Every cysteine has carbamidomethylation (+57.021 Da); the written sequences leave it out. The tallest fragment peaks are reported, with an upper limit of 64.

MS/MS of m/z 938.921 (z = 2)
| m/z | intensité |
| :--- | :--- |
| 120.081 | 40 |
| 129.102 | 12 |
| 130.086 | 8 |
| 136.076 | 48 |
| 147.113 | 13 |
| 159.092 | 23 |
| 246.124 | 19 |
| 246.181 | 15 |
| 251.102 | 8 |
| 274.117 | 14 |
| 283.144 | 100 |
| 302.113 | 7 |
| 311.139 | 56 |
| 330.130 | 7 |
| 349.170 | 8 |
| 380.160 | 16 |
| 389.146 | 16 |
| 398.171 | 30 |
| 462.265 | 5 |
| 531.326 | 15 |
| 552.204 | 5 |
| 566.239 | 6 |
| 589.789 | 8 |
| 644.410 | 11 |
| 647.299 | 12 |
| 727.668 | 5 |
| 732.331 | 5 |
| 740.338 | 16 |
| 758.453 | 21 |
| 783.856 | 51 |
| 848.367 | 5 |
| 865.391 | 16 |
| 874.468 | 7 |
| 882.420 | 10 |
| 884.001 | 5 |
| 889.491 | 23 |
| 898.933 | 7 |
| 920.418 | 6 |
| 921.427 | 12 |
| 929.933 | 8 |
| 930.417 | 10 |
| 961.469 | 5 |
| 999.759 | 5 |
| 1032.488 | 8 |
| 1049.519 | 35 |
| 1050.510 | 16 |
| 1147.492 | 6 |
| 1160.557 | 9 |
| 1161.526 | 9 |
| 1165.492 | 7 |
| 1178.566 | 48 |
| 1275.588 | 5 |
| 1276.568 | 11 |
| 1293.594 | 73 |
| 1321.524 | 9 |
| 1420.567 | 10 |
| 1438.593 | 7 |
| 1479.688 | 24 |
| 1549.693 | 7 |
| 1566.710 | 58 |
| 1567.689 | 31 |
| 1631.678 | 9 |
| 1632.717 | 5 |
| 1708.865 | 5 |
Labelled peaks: y1 147.113, y2 246.181, y4 531.326, y5 644.410, y6 758.453, y7 889.491, y8 1049.519, y9 1178.566, y9(2+) 589.789, y10 1293.594, y10(2+) 647.299, y11 1479.688, y11(2+) 740.338, y12 1566.710, y12(2+) 783.856, y13(2+) 865.391, b2 311.139, b3 398.171, b12 1631.678, y1-18 129.102, y1-17 130.086, y8-17 1032.488, y9-18 1160.557, y9-17 1161.526, y10-18 1275.588, y10-17 1276.568, y12-17 1549.693, b3-18 380.160, b4-18 566.239, a2 283.144, p-18(2+) 929.933, p-17(2+) 930.417, internal SW-28 246.124, internal YS 251.102, internal SW 274.117, internal WD 302.113, internal SWD 389.146, imm F 120.081, imm Y 136.076, imm W 159.092
Best hit: FYSWDECMNLREVK, 0.99
Modifications: only the fixed ones; Formula: C83H121N21O25S2; Monoisotopic mass: 1875.8284 Da; Share of listed intensity explained: 83%; Bond coverage: 12 of 13; Measured neutral mass: 1875.827 Da; Order not shown by the fragments: R11-E12

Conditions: The sample: run type: standard. Fragment ions were generated by HCD. The peptides are synthetic standards.